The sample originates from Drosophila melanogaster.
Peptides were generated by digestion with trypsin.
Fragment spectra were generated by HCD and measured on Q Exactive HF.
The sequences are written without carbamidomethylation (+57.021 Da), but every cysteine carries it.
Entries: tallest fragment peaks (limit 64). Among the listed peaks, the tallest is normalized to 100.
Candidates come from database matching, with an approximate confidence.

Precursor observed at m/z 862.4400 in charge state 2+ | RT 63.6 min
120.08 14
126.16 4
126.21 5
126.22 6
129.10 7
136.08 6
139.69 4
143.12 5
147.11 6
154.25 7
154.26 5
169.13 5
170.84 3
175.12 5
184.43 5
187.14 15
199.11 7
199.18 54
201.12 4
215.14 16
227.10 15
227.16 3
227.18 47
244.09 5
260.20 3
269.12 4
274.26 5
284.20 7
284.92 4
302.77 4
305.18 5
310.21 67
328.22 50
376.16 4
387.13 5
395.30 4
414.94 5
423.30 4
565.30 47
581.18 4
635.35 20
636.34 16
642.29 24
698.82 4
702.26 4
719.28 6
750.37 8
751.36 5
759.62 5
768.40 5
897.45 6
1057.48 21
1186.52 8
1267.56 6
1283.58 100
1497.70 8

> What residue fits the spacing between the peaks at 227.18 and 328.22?
Subtraction gives 101.04, which matches the residue mass of threonine (T) (101.05).

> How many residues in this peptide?
15 residues in total.

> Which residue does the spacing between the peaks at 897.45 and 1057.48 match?
Peak-to-peak difference 160.03; matches cysteine (C) with carbamidomethylation, residue mass 160.03.

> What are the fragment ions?
147.11	y(1) +K
305.18	y(3) +GT
565.30	y(5) +PY
636.34	y(6) +A
750.37	y(7) +N
897.45	y(8) +F
1057.48	y(9) +C
1186.52	y(10) +E
1283.58	y(11) +P
642.29	y(11)^2
1497.70	y(13) +TL
227.18	b(2) +LI
328.22	b(3) +T
129.10	y(1)-H2O
310.21	b(3)-H2O
423.30	b(4)-H2O
199.18	a(2)
187.14	int. IT-CO
199.11	int. PE-CO
215.14	int. IT
227.10	int. PE
387.13	int. PEC
719.28	int. PECFNA
120.08	immonium F
136.08	immonium Y

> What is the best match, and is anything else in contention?
LITLPECFNAPYGTK (confidence 0.99)